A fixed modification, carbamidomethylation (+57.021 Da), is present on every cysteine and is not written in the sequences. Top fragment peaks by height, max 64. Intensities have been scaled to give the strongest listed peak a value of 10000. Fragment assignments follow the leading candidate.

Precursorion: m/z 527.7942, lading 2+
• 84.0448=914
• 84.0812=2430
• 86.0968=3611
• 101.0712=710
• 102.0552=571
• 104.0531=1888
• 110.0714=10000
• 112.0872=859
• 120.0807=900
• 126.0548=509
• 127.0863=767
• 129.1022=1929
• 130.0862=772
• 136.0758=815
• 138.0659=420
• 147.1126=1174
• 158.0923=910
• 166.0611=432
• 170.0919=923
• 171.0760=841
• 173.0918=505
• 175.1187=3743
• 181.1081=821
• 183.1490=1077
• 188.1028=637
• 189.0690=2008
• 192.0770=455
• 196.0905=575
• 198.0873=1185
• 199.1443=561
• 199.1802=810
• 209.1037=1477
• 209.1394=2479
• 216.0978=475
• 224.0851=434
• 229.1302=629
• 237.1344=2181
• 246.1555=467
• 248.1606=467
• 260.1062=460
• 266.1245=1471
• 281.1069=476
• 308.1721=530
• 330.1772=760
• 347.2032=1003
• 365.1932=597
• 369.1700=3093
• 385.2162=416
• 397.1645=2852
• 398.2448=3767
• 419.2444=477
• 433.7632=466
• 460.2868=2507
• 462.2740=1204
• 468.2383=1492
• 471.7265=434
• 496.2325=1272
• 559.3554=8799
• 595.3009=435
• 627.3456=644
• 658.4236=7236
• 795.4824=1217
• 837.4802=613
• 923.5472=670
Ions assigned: 175.12 y1 +R, 246.16 y2 +A, 347.20 y3 +T, 460.29 y4 +L, 559.36 y5 +V, 658.42 y6 +V, 795.48 y7 +H, 398.24 y7++, 433.76 y8++ +A, 923.55 y9 +G, 462.27 y9++, 189.07 b2 +MG, 260.11 b3 +A, 397.16 b4 +H, 496.23 b5 +V, 595.30 b6 +V, 158.09 y1-NH3, 229.13 y2-NH3, 330.18 y3-NH3, 369.17 a4, 468.24 a5, 173.09 int. TA, 181.11 int. AH-CO, 199.14 int. VV, 209.10 int. AH, 209.14 int. HV-CO, 237.13 int. HV, 266.12 int. GAH, 308.17 int. AHV, 365.19 int. GAHV, 86.10 imm. L/I, 104.05 imm. M, 110.07 imm. H, 112.09 imm. R-NH3
Assignment: MGAHVVLTAR
Assignment confidence: 0.99
Alternative assignments: -
Mods: none; Theoretical neutral mass: 1053.5753 Da; Error: -1.4 ppm; Bond coverage: 9 of 9; Protein: 11-beta-hydroxysteroid dehydrogenase 1 (Hsd11b1, P50172); Species: Mus musculus; Precursor neutral mass: 1053.574 Da

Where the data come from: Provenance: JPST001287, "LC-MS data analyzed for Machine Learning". Taxon: Mus musculus. Recorded for this sample: strain: C57BL/6; material: liver; health: healthy adult male; extract: tryptic and Lys-C peptides. Digestion: trypsin. Mass spectrometer: Q Exactive.